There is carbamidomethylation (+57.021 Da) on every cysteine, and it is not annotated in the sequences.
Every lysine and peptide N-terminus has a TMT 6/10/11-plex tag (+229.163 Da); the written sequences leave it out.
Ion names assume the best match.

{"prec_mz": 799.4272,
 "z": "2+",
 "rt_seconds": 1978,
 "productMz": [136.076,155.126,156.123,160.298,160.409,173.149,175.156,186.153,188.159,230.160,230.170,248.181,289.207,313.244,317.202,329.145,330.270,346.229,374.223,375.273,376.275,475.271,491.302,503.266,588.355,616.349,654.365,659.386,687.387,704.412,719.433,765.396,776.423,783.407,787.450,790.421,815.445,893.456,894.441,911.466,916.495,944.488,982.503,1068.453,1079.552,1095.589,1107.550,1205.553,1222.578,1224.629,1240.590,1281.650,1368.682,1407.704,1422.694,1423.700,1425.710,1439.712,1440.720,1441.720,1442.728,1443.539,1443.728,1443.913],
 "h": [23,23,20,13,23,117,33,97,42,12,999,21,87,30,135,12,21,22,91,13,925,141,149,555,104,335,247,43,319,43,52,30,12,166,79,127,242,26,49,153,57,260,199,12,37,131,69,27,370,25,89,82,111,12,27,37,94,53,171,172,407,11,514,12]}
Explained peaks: y1 +K 376.275 | y2 +D 491.302 | y3 +Y 654.365 | y4 +E 783.407 | y5 +Q 911.466 | y6 +A 982.503 | y7 +L 1095.589 | y8 +E 1224.629 | y9 +G 1281.650 | b1 +S 317.202 | b2 +G 374.223 | b3 +E 503.266 | b4 +L 616.349 | b5 +A 687.387 | b6 +Q 815.445 | b7 +E 944.488 | b8 +Y 1107.550 | b9 +D 1222.578 | y4-H2O 765.396 | y5-H2O 893.456 | y5-NH3 894.441 | b9-NH3 1205.553 | a1 289.207 | a2 346.229 | a3 475.271 | a4 588.355 | a6 787.450 | a7 916.495 | a8 1079.552 | p-H2O++ 790.421 | internal AQE 329.145 | Imm-Y 136.076 | cleaved tag 230.170
Proposed peptide: SGELAQEYDK (prob. 0.99)
Modifications: only the fixed ones | Formula: C64[13C]8H114N14[15N]2O24 | Monoisotopic mass: 1596.8401 Da | Mass error: -0.2 ppm | Share of listed intensity explained: 73% | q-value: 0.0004

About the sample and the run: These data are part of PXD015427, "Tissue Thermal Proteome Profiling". Organism of origin: Rattus norvegicus. The peptides come from proteins digested with trypsin. Mass spectrometer: Q Exactive. Fragmentation method: HCD.